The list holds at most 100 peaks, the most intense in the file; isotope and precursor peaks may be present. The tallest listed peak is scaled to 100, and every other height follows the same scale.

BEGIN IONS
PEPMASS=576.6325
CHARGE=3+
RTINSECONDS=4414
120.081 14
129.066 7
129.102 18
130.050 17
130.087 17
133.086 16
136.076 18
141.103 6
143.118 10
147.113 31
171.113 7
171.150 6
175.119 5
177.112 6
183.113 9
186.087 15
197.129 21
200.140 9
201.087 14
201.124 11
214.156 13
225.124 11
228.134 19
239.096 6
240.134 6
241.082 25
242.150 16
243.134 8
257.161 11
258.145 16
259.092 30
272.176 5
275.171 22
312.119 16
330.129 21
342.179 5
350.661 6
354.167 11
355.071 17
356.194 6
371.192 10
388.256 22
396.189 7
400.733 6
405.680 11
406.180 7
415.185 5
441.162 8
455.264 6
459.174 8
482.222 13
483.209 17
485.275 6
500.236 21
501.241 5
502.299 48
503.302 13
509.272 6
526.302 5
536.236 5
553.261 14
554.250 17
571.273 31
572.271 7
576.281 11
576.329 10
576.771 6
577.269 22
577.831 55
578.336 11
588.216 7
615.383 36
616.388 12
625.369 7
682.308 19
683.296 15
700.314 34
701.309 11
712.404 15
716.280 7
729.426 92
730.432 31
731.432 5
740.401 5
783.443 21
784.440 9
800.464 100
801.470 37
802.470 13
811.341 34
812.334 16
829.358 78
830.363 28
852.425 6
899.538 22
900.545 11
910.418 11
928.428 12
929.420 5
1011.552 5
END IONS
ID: QIEEAEEVANLNLQK
ID confidence: 0.99
Alternative assignments: n/a
PTMs: none; Calculated monoisotopic mass: 1726.8737 Da; Backbone bonds with an ion: 13 of 14; Species: Pristionchus pacificus; Order not shown by the fragments: Q1-I2
Peak assignments:
129.102	y1-H2O
130.087	y1-NH3
143.118	int. VA-CO
147.113	y1
171.113	int. VA
186.087	int. AN
200.140	int. NL-CO
201.087	int. EA
214.156	a2
225.124	b2-NH3
228.134	int. NL
241.082	int. EE-H2O
242.150	b2
243.134	int. IE
257.161	y2-H2O
258.145	y2-NH3
259.092	int. EE
275.171	y2
312.119	int. EEA-H2O
330.129	int. EEA
342.179	int. NLN
354.167	b3-NH3
356.194	int. NLQ
371.192	b3
388.256	y3
400.733	y7²⁺
455.264	int. NLNL
459.174	int. EEAE
482.222	b4-H2O
483.209	b4-NH3
485.275	y4-NH3
500.236	b4
501.241	b4+i
502.299	y4
503.302	y4+i
553.261	b5-H2O
554.250	b5-NH3
571.273	b5
572.271	b5+i
615.383	y5
616.388	y5+i
682.308	b6-H2O
700.314	b6
712.404	y6-NH3
729.426	y6
730.432	y6+i
731.432	y6+2i
783.443	y7-NH3
784.440	y7-NH3+i
800.464	y7
801.470	y7+i
802.470	y7+2i
811.341	b7-H2O
812.334	b7-NH3
829.358	b7
830.363	b7+i
899.538	y8
900.545	y8+i
910.418	b8-H2O
928.428	b8
1011.552	y9-NH3

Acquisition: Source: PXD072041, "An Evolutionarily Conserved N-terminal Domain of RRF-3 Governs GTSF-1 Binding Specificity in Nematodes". The study's record names Caenorhabditis briggsae and Pristionchus pacificus. The sample: material: whole animals (gravid adults); genotype: wild type; treatment: IgG control (rabbit IgG); time: adult; extract: immunoprecipitation. The proteins had been digested by trypsin. The instrument was Q Exactive Plus, and the fragmentation method was HCD.